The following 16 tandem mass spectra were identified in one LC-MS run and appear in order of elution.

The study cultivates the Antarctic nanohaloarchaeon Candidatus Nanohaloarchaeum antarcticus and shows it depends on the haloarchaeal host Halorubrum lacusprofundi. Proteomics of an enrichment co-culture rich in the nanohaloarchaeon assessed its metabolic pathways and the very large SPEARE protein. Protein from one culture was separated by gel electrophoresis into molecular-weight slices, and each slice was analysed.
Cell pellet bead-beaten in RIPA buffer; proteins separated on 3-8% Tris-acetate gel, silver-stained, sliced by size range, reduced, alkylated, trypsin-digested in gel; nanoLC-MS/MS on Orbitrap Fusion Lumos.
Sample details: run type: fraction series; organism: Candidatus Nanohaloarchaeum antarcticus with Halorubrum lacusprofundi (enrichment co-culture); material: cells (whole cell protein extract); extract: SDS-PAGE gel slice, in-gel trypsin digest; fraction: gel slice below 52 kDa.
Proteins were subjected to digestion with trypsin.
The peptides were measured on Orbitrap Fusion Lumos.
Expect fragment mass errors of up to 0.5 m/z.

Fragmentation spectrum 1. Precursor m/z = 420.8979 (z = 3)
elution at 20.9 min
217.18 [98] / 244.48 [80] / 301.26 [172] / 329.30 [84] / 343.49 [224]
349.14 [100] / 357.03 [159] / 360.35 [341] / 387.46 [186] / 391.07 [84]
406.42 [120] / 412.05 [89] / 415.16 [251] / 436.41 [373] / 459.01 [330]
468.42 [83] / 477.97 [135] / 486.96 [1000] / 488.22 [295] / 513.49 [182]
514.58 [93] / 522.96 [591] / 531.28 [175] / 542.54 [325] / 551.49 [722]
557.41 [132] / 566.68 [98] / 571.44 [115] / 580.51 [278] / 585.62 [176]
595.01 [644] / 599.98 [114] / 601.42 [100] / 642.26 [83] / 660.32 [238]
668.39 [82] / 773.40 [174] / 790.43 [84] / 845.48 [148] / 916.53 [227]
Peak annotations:
* 360.35 = y(4)
* 488.22 = y(5)
* 601.42 = y(6)
* 244.48 = y(7)^3
* 845.48 = y(8)
* 916.53 = y(9)
* 459.01 = y(9)^2
* 522.96 = y(10)^2
* 580.51 = y(11)^2
* 217.18 = b(2)
* 531.28 = b(5)
* 660.32 = b(6)
* 773.40 = b(7)
* 486.96 = b(9)^2
* 642.26 = b(6)-H2O
* 477.97 = b(9)-H2O^2
* 513.49 = b(10)-H2O^2
* 301.26 = y(6)^2 or b(8)^3
* 387.46 = b(7)^2 or y(11)^3
* 415.16 = prec-H2O^3
Best candidate: TDKADELKAAAK
P(correct): 0.99
PTMs: none; Cleavages seen: 9 of 11; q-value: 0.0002; Neutral mass: 1259.672 Da

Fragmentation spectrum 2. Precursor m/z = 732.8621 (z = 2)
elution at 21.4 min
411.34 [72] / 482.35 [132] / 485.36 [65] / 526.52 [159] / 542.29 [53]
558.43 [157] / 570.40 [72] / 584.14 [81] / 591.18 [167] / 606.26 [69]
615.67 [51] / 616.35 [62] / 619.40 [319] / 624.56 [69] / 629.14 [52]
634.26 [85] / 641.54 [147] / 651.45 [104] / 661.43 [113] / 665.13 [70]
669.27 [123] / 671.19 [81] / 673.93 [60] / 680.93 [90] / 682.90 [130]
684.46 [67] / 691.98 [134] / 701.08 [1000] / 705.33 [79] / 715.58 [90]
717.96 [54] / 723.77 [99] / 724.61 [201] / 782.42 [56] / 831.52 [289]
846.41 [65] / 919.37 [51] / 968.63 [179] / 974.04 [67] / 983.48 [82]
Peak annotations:
* 411.34 = y(3)
* 482.35 = y(4)
* 619.40 = y(5)
* 831.52 = y(7)
* 968.63 = y(8)
* 558.43 = y(9)^2
* 651.45 = y(11)^2
* 634.26 = b(5)
* 846.41 = b(7)
* 983.48 = b(8)
* 616.35 = b(5)-H2O
* 606.26 = a(5)
* 705.33 = a(6)
* 723.77 = prec-H2O^2
Best candidate: YADM[Oxidation]HVIHAHVR
P(correct): 0.99
PTMs: oxidation on M4; Cleavages seen: 7 of 11; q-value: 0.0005; Neutral mass: 1463.710 Da

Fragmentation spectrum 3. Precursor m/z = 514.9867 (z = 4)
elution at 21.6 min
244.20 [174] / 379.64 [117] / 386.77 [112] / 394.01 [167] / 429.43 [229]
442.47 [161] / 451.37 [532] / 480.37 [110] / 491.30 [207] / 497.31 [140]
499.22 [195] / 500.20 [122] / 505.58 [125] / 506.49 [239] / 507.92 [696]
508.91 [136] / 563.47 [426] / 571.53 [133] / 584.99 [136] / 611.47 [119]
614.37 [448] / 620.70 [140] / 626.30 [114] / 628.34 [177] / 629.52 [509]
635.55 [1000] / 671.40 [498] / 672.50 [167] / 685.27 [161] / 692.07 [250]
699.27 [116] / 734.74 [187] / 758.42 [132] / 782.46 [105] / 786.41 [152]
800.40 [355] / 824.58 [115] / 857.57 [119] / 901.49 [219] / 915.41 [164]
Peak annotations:
* 491.30 = y(4)
* 628.34 = y(5)
* 699.27 = y(6)
* 786.41 = y(7)
* 901.49 = y(8)
* 451.37 = y(8)^2
* 507.92 = y(9)^2
* 629.52 = y(11)^2
* 499.22 = b(4)
* 614.37 = b(5)
* 671.40 = b(6)
* 800.40 = b(7)
* 915.41 = b(8)
* 782.46 = b(7)-H2O
* 672.50 = b(6) iso1
Best candidate: LRNDDGEDQLDSAHTTNR
P(correct): 0.99
PTMs: none; Cleavages seen: 11 of 17; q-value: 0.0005; Neutral mass: 2055.918 Da

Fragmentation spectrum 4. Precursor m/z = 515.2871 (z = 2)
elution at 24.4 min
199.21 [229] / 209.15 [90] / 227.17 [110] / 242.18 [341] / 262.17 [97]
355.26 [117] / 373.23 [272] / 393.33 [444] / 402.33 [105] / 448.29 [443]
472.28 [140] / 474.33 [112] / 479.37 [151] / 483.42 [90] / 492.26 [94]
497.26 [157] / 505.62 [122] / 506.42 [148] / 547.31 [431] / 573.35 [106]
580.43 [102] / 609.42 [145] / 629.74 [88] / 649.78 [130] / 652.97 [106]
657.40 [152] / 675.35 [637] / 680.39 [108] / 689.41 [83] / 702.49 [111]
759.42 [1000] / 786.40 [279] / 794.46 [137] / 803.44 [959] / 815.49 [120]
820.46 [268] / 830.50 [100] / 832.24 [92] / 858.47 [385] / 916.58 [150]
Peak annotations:
* 262.17 = y(2)
* 448.29 = y(4)
* 547.31 = y(5)
* 675.35 = y(6)
* 803.44 = y(7)
* 402.33 = y(7)^2
* 916.58 = y(8)
* 227.17 = b(2)
* 355.26 = b(3)
* 483.42 = b(4)
* 373.23 = y(3)-H2O
* 657.40 = y(6)-H2O
* 786.40 = y(7)-NH3
* 393.33 = y(7)-H2O^2
* 209.15 = b(2)-H2O
* 199.21 = a(2)
* 506.42 = prec-H2O^2
Best candidate: LLQQVGESR
P(correct): 0.99
PTMs: none; Cleavages seen: 6 of 8; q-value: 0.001; Neutral mass: 1028.560 Da

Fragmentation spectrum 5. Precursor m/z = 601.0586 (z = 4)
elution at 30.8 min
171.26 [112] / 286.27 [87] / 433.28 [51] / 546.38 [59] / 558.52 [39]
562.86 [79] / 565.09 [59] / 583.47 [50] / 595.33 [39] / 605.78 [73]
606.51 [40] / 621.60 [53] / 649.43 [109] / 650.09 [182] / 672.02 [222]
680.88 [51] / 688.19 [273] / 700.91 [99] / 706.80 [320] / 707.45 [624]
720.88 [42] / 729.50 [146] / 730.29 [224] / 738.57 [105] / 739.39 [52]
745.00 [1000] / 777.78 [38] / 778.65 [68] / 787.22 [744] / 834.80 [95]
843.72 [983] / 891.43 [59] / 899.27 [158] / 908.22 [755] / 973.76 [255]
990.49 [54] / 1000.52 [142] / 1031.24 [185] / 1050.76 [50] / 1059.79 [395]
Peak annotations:
* 565.09 = y(9)^2
* 621.60 = y(10)^2
* 672.02 = y(11)^2
* 729.50 = y(12)^2
* 787.22 = y(13)^2
* 843.72 = y(14)^2
* 562.86 = y(14)^3
* 908.22 = y(15)^2
* 605.78 = y(15)^3
* 973.76 = y(16)^2
* 649.43 = y(16)^3
* 1031.24 = y(17)^2
* 1059.79 = y(18)^2
* 706.80 = y(18)^3
* 171.26 = b(2)
* 834.80 = y(14)-H2O^2
* 899.27 = y(15)-H2O^2
* 1050.76 = y(18)-H2O^2
* 700.91 = y(18)-H2O^3
Best candidate: AVLGDMELDDTLNKRQEINAR
P(correct): 0.99
PTMs: none; Cleavages seen: 11 of 20; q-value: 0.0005; Neutral mass: 2400.205 Da

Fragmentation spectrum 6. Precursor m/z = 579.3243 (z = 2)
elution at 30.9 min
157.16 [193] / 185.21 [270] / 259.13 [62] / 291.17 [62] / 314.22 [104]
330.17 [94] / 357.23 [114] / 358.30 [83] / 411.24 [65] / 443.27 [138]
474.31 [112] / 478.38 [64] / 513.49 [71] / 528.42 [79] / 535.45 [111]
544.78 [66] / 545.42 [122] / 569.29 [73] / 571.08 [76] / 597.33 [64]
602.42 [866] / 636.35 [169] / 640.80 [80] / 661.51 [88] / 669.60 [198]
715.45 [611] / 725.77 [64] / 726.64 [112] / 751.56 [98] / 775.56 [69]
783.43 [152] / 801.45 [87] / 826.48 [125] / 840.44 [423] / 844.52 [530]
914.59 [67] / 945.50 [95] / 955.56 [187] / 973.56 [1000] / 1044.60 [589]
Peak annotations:
* 474.31 = y(4)
* 545.42 = y(5)
* 602.42 = y(6)
* 715.45 = y(7)
* 844.52 = y(8)
* 973.56 = y(9)
* 1044.60 = y(10)
* 185.21 = b(2)
* 314.22 = b(3)
* 443.27 = b(4)
* 826.48 = y(8)-H2O
* 955.56 = y(9)-H2O
* 478.38 = y(9)-H2O^2
* 157.16 = a(2)
Best candidate: LAEELGADIVK
P(correct): 0.99
PTMs: none; Cleavages seen: 7 of 10; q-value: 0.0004; Neutral mass: 1156.634 Da

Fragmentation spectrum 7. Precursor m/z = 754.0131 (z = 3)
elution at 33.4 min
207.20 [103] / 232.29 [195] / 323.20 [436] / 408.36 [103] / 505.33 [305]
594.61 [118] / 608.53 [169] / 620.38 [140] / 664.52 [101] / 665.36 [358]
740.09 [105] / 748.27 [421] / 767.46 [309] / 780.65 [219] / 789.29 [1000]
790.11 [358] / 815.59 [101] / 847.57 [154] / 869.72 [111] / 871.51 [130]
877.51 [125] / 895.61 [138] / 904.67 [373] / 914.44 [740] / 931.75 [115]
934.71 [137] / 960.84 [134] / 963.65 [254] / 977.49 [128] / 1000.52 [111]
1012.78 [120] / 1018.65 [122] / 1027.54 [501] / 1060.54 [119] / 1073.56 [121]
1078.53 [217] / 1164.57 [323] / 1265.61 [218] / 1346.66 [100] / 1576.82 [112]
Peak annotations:
* 232.29 = y(2)
* 505.33 = y(5)
* 620.38 = y(6)
* 767.46 = y(7)
* 914.44 = y(8)
* 1027.54 = y(9)
* 1164.57 = y(10)
* 1265.61 = y(11)
* 789.29 = y(14)^2
* 904.67 = y(16)^2
* 960.84 = y(17)^2
* 1346.66 = b(12)
* 895.61 = y(16)-H2O^2
* 323.20 = b(3)-NH3
* 977.49 = b(9)-H2O
* 1078.53 = b(10)-H2O
* 608.53 = b(11)-H2O^2
* 869.72 = b(15)-H2O^2
* 780.65 = y(14)-H2O^2 or b(7)
* 748.27 = prec-H2O^3
Best candidate: QPNLDDPSQTHLFFDTGDGR
P(correct): 0.99
PTMs: none; Cleavages seen: 11 of 19; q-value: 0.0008; Neutral mass: 2259.017 Da

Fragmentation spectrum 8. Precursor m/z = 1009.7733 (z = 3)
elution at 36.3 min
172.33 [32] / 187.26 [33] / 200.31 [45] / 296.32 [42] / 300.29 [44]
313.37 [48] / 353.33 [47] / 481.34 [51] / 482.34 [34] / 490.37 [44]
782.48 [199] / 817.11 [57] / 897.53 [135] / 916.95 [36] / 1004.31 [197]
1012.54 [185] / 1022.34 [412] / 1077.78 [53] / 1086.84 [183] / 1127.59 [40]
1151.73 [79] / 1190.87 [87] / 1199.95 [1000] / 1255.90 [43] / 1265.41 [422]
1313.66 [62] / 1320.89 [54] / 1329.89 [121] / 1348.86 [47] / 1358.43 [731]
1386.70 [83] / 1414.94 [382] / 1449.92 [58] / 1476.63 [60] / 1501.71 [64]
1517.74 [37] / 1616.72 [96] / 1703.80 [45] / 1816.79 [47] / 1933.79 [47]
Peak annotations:
* 490.37 = y(3)
* 782.48 = y(5)
* 897.53 = y(6)
* 1012.54 = y(7)
* 1127.59 = y(8)
* 1313.66 = y(9)
* 1476.63 = y(10)
* 817.11 = y(11)^2
* 916.95 = y(13)^2
* 1022.34 = y(15)^2
* 1086.84 = y(16)^2
* 1199.95 = y(18)^2
* 1265.41 = y(19)^2
* 1329.89 = y(20)^2
* 1358.43 = y(21)^2
* 1414.94 = y(22)^2
* 200.31 = b(2)
* 313.37 = b(3)
* 1077.78 = y(16)-H2O^2
* 1190.87 = y(18)-H2O^2
* 1320.89 = y(20)-H2O^2
* 296.32 = b(3)-NH3
* 353.33 = b(4)-NH3
* 481.34 = b(5)-H2O
* 172.33 = a(2)
Best candidate: QAIGEMPEEPLAERYWDDDYEWER
P(correct): 0.99
PTMs: none; Cleavages seen: 16 of 23; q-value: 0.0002; Neutral mass: 3026.298 Da

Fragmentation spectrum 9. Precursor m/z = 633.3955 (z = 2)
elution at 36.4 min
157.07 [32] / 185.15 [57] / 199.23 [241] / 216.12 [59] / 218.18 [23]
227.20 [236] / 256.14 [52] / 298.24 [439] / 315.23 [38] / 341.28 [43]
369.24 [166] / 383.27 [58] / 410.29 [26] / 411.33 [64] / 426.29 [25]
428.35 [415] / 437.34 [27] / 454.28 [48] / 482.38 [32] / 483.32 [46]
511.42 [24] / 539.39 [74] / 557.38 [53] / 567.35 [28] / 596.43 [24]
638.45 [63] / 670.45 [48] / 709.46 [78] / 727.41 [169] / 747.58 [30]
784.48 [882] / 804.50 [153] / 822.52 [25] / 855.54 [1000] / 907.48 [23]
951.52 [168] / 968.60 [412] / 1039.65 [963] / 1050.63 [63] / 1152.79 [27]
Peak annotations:
* 218.18 = y(2)
* 428.35 = y(4)
* 557.38 = y(5)
* 670.45 = y(6)
* 727.41 = y(7)
* 784.48 = y(8)
* 855.54 = y(9)
* 968.60 = y(10)
* 1039.65 = y(11)
* 1152.79 = y(12)
* 227.20 = b(2)
* 298.24 = b(3)
* 482.38 = b(5)
* 596.43 = b(7)
* 410.29 = y(4)-H2O
* 951.52 = y(10)-NH3
* 199.23 = a(2)
* 383.27 = a(4)
* 454.28 = a(5)
Best candidate: LIALAGGLEPLAK
P(correct): 0.99
PTMs: none; Cleavages seen: 10 of 12; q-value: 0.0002; Neutral mass: 1264.776 Da

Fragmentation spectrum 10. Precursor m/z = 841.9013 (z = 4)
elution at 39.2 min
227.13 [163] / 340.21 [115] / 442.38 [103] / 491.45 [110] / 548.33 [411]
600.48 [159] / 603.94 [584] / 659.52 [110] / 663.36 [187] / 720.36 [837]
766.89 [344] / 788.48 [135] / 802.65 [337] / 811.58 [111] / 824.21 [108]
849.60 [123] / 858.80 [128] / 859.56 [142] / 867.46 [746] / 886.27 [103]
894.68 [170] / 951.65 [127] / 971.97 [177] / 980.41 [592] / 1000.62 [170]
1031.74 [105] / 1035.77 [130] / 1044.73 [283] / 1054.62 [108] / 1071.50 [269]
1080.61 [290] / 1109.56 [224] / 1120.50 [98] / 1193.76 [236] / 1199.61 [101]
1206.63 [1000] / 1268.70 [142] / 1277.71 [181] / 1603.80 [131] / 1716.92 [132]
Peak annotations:
* 491.45 = y(4)
* 548.33 = y(5)
* 663.36 = y(6)
* 720.36 = y(7)
* 867.46 = y(8)
* 1109.56 = y(10)
* 1206.63 = y(11)
* 603.94 = y(11)^2
* 1277.71 = y(12)
* 1000.62 = b(9)
* 1071.50 = b(10)
* 1199.61 = b(11)
* 600.48 = b(11)^2
* 766.89 = b(14)^2
* 1603.80 = b(15)
* 802.65 = b(15)^2
* 1716.92 = b(16)
* 858.80 = b(16)^2
* 894.68 = b(17)^2
* 951.65 = b(18)^2
* 1044.73 = b(20)^2
* 442.38 = b(8)-H2O^2
* 1054.62 = b(10)-NH3
* 1035.77 = b(20)-H2O^2
* 980.41 = y(9) or b(19)^2
Best candidate: HKGEYANTVAQFADAIANGEAPELFGDGSQTR
P(correct): 0.99
PTMs: none; Cleavages seen: 16 of 31; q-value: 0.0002; Neutral mass: 3363.576 Da

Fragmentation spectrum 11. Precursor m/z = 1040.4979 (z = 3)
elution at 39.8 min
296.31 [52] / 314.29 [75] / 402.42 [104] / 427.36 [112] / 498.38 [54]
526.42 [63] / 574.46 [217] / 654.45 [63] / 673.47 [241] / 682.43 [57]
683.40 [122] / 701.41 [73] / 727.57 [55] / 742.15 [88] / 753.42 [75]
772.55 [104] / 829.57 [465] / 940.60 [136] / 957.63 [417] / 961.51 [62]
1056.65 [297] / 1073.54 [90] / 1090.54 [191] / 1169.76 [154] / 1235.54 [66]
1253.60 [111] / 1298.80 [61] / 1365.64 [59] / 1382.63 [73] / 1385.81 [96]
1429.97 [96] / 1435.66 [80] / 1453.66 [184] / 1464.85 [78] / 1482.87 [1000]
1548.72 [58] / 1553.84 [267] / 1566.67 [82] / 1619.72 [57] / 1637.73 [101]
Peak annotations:
* 402.42 = y(3)
* 574.46 = y(5)
* 673.47 = y(6)
* 772.55 = y(7)
* 829.57 = y(8)
* 957.63 = y(9)
* 1056.65 = y(10)
* 1169.76 = y(11)
* 1298.80 = y(12)
* 1385.81 = y(13)
* 1482.87 = y(14)
* 742.15 = y(14)^2
* 1553.84 = y(15)
* 701.41 = b(8)
* 961.51 = b(10)
* 1090.54 = b(11)
* 1253.60 = b(12)
* 1382.63 = b(13)
* 1453.66 = b(14)
* 727.57 = b(14)^2
* 1566.67 = b(15)
* 1637.73 = b(16)
* 940.60 = y(9)-NH3
* 683.40 = b(8)-H2O
* 1235.54 = b(12)-H2O
* 1365.64 = b(13)-NH3
* 1435.66 = b(14)-H2O
* 1548.72 = b(15)-H2O
* 1619.72 = b(16)-H2O
Best candidate: EASGAGNNPYEYEAIAPSELVQGVVGDVQR
P(correct): 0.99
PTMs: none; Cleavages seen: 18 of 29; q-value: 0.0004; Neutral mass: 3118.472 Da

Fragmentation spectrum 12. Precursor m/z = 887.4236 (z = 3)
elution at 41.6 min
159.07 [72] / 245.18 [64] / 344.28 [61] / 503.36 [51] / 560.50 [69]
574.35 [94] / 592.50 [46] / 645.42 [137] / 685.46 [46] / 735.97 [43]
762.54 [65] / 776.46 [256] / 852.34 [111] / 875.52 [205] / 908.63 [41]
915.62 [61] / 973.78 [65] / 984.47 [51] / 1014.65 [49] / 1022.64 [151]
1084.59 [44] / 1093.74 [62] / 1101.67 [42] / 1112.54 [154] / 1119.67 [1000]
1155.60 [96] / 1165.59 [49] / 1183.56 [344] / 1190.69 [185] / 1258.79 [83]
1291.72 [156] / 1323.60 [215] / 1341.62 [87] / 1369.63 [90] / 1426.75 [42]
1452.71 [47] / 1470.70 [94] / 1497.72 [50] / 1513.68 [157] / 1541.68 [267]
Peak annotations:
* 503.36 = y(4)
* 574.35 = y(5)
* 645.42 = y(6)
* 776.46 = y(7)
* 875.52 = y(8)
* 1022.64 = y(9)
* 1119.67 = y(10)
* 560.50 = y(10)^2
* 1190.69 = y(11)
* 1291.72 = y(12)
* 984.47 = b(8)
* 1112.54 = b(9)
* 1183.56 = b(10)
* 592.50 = b(10)^2
* 1369.63 = b(11)
* 685.46 = b(11)^2
* 1470.70 = b(12)
* 735.97 = b(12)^2
* 1541.68 = b(13)
* 1101.67 = y(10)-H2O
* 1165.59 = b(10)-H2O
* 1452.71 = b(12)-H2O
* 762.54 = b(13)-H2O^2
* 1084.59 = a(9)
* 1155.60 = a(10)
* 1341.62 = a(11)
* 1513.68 = a(13)
Best candidate: SAEYDRDFQAWTAPFVMAAINTR
P(correct): 0.99
PTMs: none; Cleavages seen: 12 of 22; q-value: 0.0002; Neutral mass: 2659.249 Da

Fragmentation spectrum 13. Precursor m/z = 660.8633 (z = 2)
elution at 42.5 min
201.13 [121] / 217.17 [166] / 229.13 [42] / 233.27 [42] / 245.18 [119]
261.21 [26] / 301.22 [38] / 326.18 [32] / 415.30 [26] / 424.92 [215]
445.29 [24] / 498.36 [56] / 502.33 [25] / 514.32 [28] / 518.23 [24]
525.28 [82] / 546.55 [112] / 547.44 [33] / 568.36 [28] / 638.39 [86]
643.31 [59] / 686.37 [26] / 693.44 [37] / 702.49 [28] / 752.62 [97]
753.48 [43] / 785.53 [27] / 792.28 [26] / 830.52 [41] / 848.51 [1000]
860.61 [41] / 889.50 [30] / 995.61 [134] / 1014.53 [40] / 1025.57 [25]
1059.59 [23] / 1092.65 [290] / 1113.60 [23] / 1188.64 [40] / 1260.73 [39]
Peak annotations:
* 525.28 = y(5)
* 638.39 = y(6)
* 848.51 = y(8)
* 424.92 = y(8)^2
* 995.61 = y(9)
* 498.36 = y(9)^2
* 1092.65 = y(10)
* 229.13 = b(2)
* 326.18 = b(3)
* 217.17 = y(2)-NH3
* 830.52 = y(8)-H2O
* 1188.64 = y(11)-NH3
* 201.13 = a(2)
* 445.29 = a(4)
* 1059.59 = a(10)
Best candidate: DLPFPLIFSGSK
P(correct): 0.90
PTMs: none; Cleavages seen: 5 of 11; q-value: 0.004; Neutral mass: 1319.712 Da

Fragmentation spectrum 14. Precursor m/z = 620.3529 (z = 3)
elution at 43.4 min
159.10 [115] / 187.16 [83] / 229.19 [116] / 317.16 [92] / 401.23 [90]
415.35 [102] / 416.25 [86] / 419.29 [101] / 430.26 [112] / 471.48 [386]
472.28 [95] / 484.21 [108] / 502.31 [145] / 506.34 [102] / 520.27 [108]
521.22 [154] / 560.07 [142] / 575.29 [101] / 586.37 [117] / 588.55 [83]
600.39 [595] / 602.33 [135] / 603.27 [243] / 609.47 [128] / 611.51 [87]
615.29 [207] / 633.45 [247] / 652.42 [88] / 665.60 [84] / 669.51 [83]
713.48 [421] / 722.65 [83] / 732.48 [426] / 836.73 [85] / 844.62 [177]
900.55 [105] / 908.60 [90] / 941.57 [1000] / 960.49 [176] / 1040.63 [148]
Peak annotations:
* 317.16 = y(3)
* 430.26 = y(4)
* 600.39 = y(6)
* 713.48 = y(7)
* 844.62 = y(8)
* 941.57 = y(9)
* 471.48 = y(9)^2
* 1040.63 = y(10)
* 521.22 = y(10)^2
* 187.16 = b(2)
* 669.51 = y(13)-H2O^2
* 159.10 = a(2) or y(3)^2
Best candidate: SVPGYTTIVPMIGLIAAR
P(correct): 0.90
PTMs: none; Cleavages seen: 8 of 17; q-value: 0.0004; Neutral mass: 1858.037 Da

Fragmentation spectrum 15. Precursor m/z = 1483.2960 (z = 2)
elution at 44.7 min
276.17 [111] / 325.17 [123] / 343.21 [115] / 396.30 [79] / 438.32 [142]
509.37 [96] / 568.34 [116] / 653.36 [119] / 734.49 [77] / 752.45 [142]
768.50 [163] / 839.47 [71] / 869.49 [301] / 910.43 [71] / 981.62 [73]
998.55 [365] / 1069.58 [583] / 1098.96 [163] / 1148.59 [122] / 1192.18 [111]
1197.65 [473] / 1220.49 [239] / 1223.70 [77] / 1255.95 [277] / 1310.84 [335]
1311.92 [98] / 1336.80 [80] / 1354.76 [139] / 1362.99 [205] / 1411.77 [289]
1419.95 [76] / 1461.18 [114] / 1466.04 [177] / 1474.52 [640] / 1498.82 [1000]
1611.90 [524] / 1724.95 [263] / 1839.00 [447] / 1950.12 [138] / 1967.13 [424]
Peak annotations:
* 276.17 = y(2)
* 568.34 = y(4)
* 768.50 = y(6)
* 869.49 = y(7)
* 998.55 = y(8)
* 1069.58 = y(9)
* 1197.65 = y(10)
* 1310.84 = y(11)
* 1411.77 = y(12)
* 1498.82 = y(13)
* 1611.90 = y(14)
* 1724.95 = y(15)
* 1839.00 = y(16)
* 1967.13 = y(17)
* 1098.96 = y(20)^2
* 1148.59 = y(21)^2
* 1220.49 = y(23)^2
* 1255.95 = y(24)^2
* 1362.99 = y(26)^2
* 343.21 = b(4)
* 1354.76 = b(15)
* 734.49 = b(16)^2
* 325.17 = b(4)-H2O
* 438.32 = b(5)-H2O
* 509.37 = b(6)-H2O
* 653.36 = b(8)-H2O
* 752.45 = b(9)-H2O
* 839.47 = b(10)-H2O
* 910.43 = b(11)-H2O
* 981.62 = b(12)-H2O
* 1223.70 = b(14)-H2O
* 1336.80 = b(15)-H2O
* 1950.12 = b(21)-H2O
* 1474.52 = prec-H2O^2
* 1311.92 = y(11) iso1
Best candidate: GALTIAGSVSAAQNLISTLKAETSLYETR
P(correct): 0.99
PTMs: none; Cleavages seen: 20 of 28; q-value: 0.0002; Neutral mass: 2964.577 Da

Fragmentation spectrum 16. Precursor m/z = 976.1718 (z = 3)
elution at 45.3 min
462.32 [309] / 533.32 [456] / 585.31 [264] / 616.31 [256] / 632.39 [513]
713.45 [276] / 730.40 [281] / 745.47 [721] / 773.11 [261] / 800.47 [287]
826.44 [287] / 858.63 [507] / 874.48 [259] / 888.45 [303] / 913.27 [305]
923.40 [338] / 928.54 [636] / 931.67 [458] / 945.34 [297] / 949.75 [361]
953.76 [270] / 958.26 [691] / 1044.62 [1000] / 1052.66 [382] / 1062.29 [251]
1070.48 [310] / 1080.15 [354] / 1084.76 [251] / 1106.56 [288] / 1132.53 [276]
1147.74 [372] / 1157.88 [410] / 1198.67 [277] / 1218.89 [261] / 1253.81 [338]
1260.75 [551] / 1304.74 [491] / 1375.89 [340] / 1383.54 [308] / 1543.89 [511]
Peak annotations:
* 462.32 = y(4)
* 533.32 = y(5)
* 632.39 = y(6)
* 745.47 = y(7)
* 858.63 = y(8)
* 1044.62 = y(10)
* 1157.88 = y(11)
* 1304.74 = y(12)
* 1375.89 = y(13)
* 1543.89 = y(15)
* 730.40 = b(7)
* 874.48 = b(9)
* 1070.48 = b(11) or y(21)^2
Best candidate: DSIAELTGSPVPTDPAAFLDAILVAASER
P(correct): 0.90
PTMs: none; Cleavages seen: 12 of 28; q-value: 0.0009; Neutral mass: 2925.494 Da